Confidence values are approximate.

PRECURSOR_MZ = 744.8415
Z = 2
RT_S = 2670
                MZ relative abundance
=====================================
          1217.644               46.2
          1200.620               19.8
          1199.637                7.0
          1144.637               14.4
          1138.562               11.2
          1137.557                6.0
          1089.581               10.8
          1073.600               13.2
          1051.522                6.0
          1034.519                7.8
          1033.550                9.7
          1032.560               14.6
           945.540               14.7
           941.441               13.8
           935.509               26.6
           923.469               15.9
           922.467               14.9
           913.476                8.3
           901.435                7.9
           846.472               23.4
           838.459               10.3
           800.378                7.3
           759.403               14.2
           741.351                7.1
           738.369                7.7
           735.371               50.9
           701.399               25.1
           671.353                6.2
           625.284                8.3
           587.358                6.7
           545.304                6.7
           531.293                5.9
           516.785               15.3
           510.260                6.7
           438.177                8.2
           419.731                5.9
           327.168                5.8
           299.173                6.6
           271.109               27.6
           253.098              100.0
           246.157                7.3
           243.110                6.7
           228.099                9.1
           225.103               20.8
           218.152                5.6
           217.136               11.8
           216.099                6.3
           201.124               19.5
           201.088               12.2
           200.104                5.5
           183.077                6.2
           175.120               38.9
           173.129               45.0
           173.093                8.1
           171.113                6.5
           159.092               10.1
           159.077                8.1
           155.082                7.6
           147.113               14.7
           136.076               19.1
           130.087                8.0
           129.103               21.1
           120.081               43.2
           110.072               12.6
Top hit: SLEEEYLDYEAK
ID confidence: 90%
Other possibilities: n/a
Formula: C66H97N13O26
Precursor mass error: +1.1 ppm
Intensity explained: 17%
Cleavages seen: 7 of 11
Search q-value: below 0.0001
Observed mass: 1487.668 Da
Order taken from the database: S1-L2, Y9-E10
Annotation: y1 (147.11) | y2 (218.15) | y4 (510.26) | y5 (625.28) | y6 (738.37) | y7 (901.44) | b2 (201.12) | y1-H2O (129.10) | y1-NH3 (130.09) | a2 (173.13) | immonium Y (136.08)
Apparently also in the isolation window: ASSVAQVVTTLQER (2+), giving b2 (159.08) | y1 (175.12) | y4 (545.30) | y7 (846.47) | y8 (945.54) | y9 (1073.60) | y10 (1144.64)

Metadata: Digestion of the proteins employed trypsin. Acquired with HCD fragmentation.